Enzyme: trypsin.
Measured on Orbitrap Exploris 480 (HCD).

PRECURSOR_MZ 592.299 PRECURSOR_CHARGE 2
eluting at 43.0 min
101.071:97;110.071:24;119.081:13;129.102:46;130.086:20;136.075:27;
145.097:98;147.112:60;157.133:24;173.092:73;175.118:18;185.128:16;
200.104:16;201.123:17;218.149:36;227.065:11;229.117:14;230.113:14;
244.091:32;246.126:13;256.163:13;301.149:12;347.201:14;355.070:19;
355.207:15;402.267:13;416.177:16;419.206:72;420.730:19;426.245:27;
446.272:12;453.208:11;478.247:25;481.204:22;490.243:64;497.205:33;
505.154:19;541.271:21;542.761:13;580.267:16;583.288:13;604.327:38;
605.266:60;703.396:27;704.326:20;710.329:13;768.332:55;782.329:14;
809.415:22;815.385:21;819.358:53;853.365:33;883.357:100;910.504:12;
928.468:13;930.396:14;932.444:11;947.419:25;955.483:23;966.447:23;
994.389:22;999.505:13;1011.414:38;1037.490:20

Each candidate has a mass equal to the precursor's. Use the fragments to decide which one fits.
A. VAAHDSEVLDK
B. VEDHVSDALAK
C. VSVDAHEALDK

The answer is B, VEDHVSDALAK. b and y ions that find a matching peak: 3 for A, 16 for B and 3 for C.

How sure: near certain
Fragment assignments: H immonium 110.071, y1-H2O 129.102, y1-NH3 130.086, y1 147.112, a2 201.123, y2 218.149, b2 229.117, internal ALA 256.163, y4 402.267, y8++ 420.730, a4 453.208, y9++ 478.247, b4 481.204, y10++ 542.761, b5 580.267, precursor-H2O++ 583.288, y6 604.327, y7 703.396, b7 782.329, b8 853.365, y9 955.483, b9 966.447, b10 1037.490
Probable co-eluting peptide: TAQDYDAPM[Oxidation]R, 2+, precursor 592.26. Ions: b2 173.092, y1 175.118, b3 301.149, b4 416.177, y3 419.206, y4 490.243, y5 605.266, y6 768.332, y7 883.357, y8 1011.414